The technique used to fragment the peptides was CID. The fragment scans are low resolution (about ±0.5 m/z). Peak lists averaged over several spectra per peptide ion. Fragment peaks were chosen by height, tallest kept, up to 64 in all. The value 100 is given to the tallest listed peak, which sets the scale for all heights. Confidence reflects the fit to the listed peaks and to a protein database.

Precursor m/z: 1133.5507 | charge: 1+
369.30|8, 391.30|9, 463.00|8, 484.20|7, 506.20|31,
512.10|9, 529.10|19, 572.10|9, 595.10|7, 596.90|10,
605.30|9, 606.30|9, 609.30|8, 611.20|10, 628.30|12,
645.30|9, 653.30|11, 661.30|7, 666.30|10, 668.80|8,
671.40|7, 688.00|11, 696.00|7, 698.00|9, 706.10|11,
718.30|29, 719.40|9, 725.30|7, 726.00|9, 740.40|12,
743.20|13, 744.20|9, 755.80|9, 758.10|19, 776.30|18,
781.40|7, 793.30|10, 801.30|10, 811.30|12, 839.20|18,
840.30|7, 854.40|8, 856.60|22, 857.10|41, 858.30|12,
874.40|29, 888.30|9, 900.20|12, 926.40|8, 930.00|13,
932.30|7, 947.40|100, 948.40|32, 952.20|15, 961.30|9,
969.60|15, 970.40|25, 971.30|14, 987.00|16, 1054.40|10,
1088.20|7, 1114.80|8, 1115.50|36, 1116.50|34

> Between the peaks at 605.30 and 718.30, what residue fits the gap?
With a residue mass of 113.08, leucine or isoleucine (L/I) matches the gap of 113.00.

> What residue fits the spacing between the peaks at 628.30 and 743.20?
For a gap of 114.90, the match is aspartate (D), with residue mass 115.03.

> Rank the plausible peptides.
ADNDLVDMIK (confident, 99%)

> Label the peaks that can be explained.
y4 506.20, b5 529.10, y5 605.30, b6 628.30, y6 718.30, y6 13C 719.40, b7-18 725.30, b7 743.20, y8 947.40, y8 13C 948.40, precursor-18 1115.50

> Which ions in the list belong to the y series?
y4, y5, y6 and y8.

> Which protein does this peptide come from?
Mannonate dehydratase (uxuA, P24215), residues 279 to 288.

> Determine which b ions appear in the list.
b5, b6 and b7.